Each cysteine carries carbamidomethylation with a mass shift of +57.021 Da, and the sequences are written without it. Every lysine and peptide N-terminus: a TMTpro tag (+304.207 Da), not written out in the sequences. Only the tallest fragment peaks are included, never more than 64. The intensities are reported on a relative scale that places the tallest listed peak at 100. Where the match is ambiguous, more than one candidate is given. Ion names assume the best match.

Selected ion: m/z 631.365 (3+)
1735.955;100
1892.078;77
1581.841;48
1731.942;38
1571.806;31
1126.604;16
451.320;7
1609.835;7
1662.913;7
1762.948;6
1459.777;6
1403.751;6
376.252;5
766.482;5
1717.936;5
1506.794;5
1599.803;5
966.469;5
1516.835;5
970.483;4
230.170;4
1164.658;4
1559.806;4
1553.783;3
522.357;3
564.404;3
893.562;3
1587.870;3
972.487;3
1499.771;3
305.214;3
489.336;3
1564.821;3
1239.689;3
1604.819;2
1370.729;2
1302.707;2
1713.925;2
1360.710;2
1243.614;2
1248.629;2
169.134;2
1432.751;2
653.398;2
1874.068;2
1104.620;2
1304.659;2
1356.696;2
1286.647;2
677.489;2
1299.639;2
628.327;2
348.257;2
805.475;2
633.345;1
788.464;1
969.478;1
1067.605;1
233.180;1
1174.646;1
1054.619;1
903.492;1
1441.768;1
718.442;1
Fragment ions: 1892.078 [precursor], 1126.604 [b9], 451.320 [y1], 1403.751 [y11], 376.252 [b1], 766.482 [y4], 1516.835 [y12], 522.357 [y2], 305.214 [cleaved tag], 489.336 [b2], 1239.689 [b10], 1370.729 [b11], 1302.707 [y10], 653.398 [y3], 348.257 [a1], 805.475 [b6], 1174.646 [y8], 903.492 [y5], 1441.768 [b12], 718.442 [b5]
Putative peptide: AITGASLADIMAK and a sodium ion in place of a proton (+21.982 Da), position not fixed by the fragments
Probability: 0.40

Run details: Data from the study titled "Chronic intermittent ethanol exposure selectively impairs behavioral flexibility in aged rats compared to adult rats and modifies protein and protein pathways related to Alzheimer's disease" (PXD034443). The sample analysed here came from Rattus norvegicus. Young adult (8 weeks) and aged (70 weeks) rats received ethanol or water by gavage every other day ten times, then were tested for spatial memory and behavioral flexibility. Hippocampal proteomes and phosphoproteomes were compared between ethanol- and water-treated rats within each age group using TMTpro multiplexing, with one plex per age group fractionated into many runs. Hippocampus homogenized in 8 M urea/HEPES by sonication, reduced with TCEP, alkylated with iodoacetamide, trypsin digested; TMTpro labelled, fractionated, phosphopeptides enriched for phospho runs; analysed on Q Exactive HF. Protease: trypsin. Which instrument? Q Exactive HF.